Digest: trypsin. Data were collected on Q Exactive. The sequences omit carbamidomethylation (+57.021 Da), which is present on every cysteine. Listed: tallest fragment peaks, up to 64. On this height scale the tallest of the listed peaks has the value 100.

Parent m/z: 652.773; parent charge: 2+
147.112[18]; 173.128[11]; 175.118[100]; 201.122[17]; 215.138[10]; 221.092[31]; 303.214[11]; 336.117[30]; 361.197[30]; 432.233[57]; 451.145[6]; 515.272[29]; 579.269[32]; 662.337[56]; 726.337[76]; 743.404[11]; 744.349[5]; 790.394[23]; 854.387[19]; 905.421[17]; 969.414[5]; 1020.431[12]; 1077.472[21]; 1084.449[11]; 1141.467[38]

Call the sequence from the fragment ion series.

The neutral mass is 1303.531 Da for the 2+ precursor at m/z 652.773.

Take water plus a proton (19.018) as the start and read the y series from the C-terminus:
y1 175.118: +156.100 = R
y2 361.197: +186.079 = W
y3 432.233: +71.036 = A
y4 579.269: +147.036 = M(+15.99)
y5 726.337: +147.068 = F
y6 854.387: +128.050 = Q
y7 969.414: +115.027 = D
y8 1084.449: +115.035 = D
y9 1141.467: +57.018 = G
Going from the last y ion to the whole peptide (MH+): 163.07 = Y

b ladder as read from the N-terminus, with a proton (1.007) as the base:
b2 221.092: +220.085 = a gap that fits G + Y (order open)
b3 336.117: +115.025 = D
b4 451.145: +115.028 = D

Match: YGDDQFM[+15.9949]AWR, calculated mass 1303.529 Da.

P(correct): 0.99
What each peak is: y1 at 175.118, b2 at 221.092, b3 at 336.117, y2 at 361.197, y3 at 432.233, b4 at 451.145, y4-CH4SO at 515.272, y4 at 579.269, y5-CH4SO at 662.337, y5 at 726.337, y6-CH4SO at 790.394, y6 at 854.387, y7-CH4SO at 905.421, y7 at 969.414, y9-CH4SO at 1077.472, y8 at 1084.449, y9 at 1141.467